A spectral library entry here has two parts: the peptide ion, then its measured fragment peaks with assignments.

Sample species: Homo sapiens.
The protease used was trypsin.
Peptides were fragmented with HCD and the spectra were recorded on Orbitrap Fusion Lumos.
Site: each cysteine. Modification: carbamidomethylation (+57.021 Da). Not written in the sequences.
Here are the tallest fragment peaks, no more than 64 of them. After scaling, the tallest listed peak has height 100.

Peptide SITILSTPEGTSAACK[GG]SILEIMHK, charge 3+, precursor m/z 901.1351
173.128 (21%) a2;
178.204 (28%);
178.224 (56%);
187.144 (19%) IT-CO internal;
196.204 (6%);
201.124 (19%) b2;
215.139 (16%) IT internal;
275.904 (7%);
278.563 (7%);
284.162 (36%) b3-H2O;
302.170 (24%) b3;
328.226 (7%);
397.245 (36%) b4-H2O;
415.259 (17%) b4;
418.960 (7%);
585.321 (10%);
657.336 (10%) y5;
770.414 (7%) y6;
880.453 (13%) y15++;
883.521 (12%) y7;
920.469 (9%);
929.444 (8%);
970.527 (7%) y8;
984.483 (10%) y17-H2O++;
985.013 (11%);
987.504 (7%);
993.493 (100%) y17++;
1034.989 (9%);
1044.033 (9%) y18++;
1044.516 (11%);
1045.032 (13%);
1061.506 (9%);
1078.507 (8%) y19-H2O++;
1079.030 (11%) b20-NH3++;
1087.535 (43%) b20++;
1087.804 (8%);
1088.276 (9%);
1126.066 (9%);
1144.084 (32%) b21++;
1145.547 (10%);
1251.145 (11%) y22++;
1260.619 (12%);
1372.705 (8%) y10;
1444.722 (10%);
1459.714 (9%);
1985.973 (9%) y17
ID confidence: 99%

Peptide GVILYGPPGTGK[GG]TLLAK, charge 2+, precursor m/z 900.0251
147.112 (6%) y1;
155.080 (4%) GP internal;
157.097 (4%) b2;
178.215 (30%);
199.179 (4%) IL-CO internal;
205.097 (4%);
218.149 (9%) y2;
225.160 (5%);
227.175 (4%) IL internal;
249.162 (4%);
270.180 (75%) b3;
272.144 (3%);
281.223 (4%);
304.166 (8%);
331.237 (5%) y3;
334.175 (6%) LYG internal;
349.185 (5%);
355.267 (6%) a4;
377.180 (5%);
383.265 (25%) b4;
388.221 (5%);
405.250 (7%);
433.245 (9%);
445.242 (4%);
462.270 (5%);
471.330 (4%);
490.264 (11%);
501.308 (5%);
518.330 (7%);
546.337 (4%);
575.354 (6%);
598.852 (52%) y11++;
604.362 (5%);
627.363 (18%) y12++;
708.894 (6%) y13++;
709.388 (15%);
748.407 (7%);
765.935 (4%);
844.529 (6%) y7;
866.470 (5%);
923.504 (5%);
979.552 (9%);
1002.604 (6%);
1036.585 (6%);
1050.594 (5%);
1069.599 (4%);
1081.641 (5%) y10-H2O;
1099.646 (26%) y10;
1107.624 (7%);
1134.621 (5%);
1178.684 (5%) y11-H2O;
1196.696 (89%) y11;
1199.669 (5%);
1201.636 (4%);
1234.653 (5%);
1235.678 (18%);
1253.718 (100%) y12;
1270.686 (4%);
1328.682 (5%);
1347.736 (5%);
1416.778 (37%) y13;
1495.820 (5%);
1529.845 (9%);
1530.868 (7%)
ID confidence: 99%

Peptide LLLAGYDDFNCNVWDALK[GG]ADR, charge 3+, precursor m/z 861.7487
157.133 (4%) LA-CO internal;
159.091 (13%) imm(W);
168.445 (2%);
169.097 (3%);
175.118 (14%) y1;
178.216 (59%);
185.128 (6%) LA internal;
199.161 (3%);
199.180 (57%) a2;
209.782 (3%);
227.175 (66%) b2;
242.149 (5%) LAG internal;
244.165 (7%);
258.145 (7%);
275.078 (4%);
290.146 (7%) y2;
295.238 (5%);
298.211 (10%) LLA internal;
311.367 (3%);
336.117 (4%) GYD internal;
340.259 (25%) b3;
361.182 (26%) y3;
373.150 (4%) WDA internal;
377.220 (4%);
405.213 (3%) LAGY internal;
411.296 (7%) b4;
451.146 (3%) GYDD internal;
465.169 (3%);
488.187 (3%);
570.221 (4%);
603.323 (20%) y4;
716.405 (18%) y5;
772.406 (5%);
787.441 (26%) y6;
853.401 (3%) y13-NH3++;
865.309 (5%);
902.467 (53%) y7;
914.477 (3%);
968.408 (5%) y15-NH3++;
976.938 (5%) y15++;
1030.443 (5%);
1050.478 (3%);
1070.542 (4%) y8-H2O;
1078.465 (7%) y17-NH3++;
1085.391 (6%);
1086.977 (10%) y17++;
1088.547 (100%) y8;
1114.485 (6%);
1122.495 (16%) y18++;
1139.406 (3%);
1146.584 (4%);
1156.464 (4%);
1179.035 (10%) y19++;
1187.617 (19%) y9;
1301.653 (22%) y10;
1396.644 (3%);
1444.675 (5%) y11-NH3;
1461.689 (14%) y11;
1558.702 (4%) y12-NH3;
1571.617 (4%);
1575.719 (12%) y12;
1722.794 (5%) y13;
1813.815 (4%)
ID confidence: 99%